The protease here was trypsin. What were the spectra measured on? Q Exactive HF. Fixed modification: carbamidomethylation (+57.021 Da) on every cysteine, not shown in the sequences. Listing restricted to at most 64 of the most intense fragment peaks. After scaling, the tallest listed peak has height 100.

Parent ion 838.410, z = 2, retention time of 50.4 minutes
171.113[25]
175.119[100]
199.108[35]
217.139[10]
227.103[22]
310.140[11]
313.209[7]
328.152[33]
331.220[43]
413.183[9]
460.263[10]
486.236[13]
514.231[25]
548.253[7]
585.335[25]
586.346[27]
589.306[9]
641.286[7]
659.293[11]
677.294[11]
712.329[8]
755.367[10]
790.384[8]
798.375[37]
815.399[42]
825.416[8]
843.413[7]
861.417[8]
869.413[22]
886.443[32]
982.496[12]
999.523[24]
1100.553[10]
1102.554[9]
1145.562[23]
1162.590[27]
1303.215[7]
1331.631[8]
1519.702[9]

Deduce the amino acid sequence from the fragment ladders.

The precursor at m/z 838.410, charge 2+, has a neutral mass of 1674.805 Da.

Reading from the C-terminal end, the y series starts at water plus a proton (19.018):
y1 175.119: +156.101 = R
y2 331.220: +156.101 = R
y3 460.263: +129.043 = E
y4 589.306: +129.043 = E
y6 815.399: +226.093 = a gap, perhaps E + P
y7 886.443: +71.044 = A
y8 999.523: +113.080 = L/I
y9 1162.590: +163.067 = Y
Last y ion to whole peptide (MH+): 513.22 = a stretch of undetermined residues

b ladder from the N-terminus, baseline proton = 1.007:
b2 199.108: +198.101 = a gap, perhaps P + T
b3 328.152: +129.044 = E
b4 514.231: +186.079 = W
b5 677.294: +163.063 = Y
b6 790.384: +113.090 = L/I
b7 861.417: +71.033 = A

Sequence with mass gaps: [198.101 Da]EWYLA[226.093 Da]EERR. Each L may be isoleucine.

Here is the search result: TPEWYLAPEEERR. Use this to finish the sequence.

TP weighs 198.100, for the gap of 198.101.
PE weighs 226.095, for the gap of 226.093.
Whole peptide: calculated 1674.800 Da, measured 1674.805.

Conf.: very strong
Explained peaks:
| m/z | ion |
|---|---|
| 175.12 | y1 |
| 331.22 | y2 |
| 815.40 | y6 |
| 798.38 | y6-NH3 |
| 199.11 | b2 |
| 328.15 | b3 |
| 886.44 | y7 |
| 1162.59 | y9 |
| 171.11 | a2 |
| 514.23 | b4 |
| 999.52 | y8 |
| 1145.56 | y9-NH3 |
| 227.10 | internal-PE |
| 869.41 | y7-NH3 |
| 486.24 | a4 |
| 982.50 | y8-NH3 |
| 310.14 | b3-H2O |
| 677.29 | b5 |
| 460.26 | y3 |
| 413.18 | internal-PEW |
| 589.31 | y4 |
| 790.38 | b6 |
| 1331.63 | y10-NH3 |
| 861.42 | b7 |
| 641.29 | internal-PEEER |
| 313.21 | y2-H2O |
| 843.41 | b7-H2O |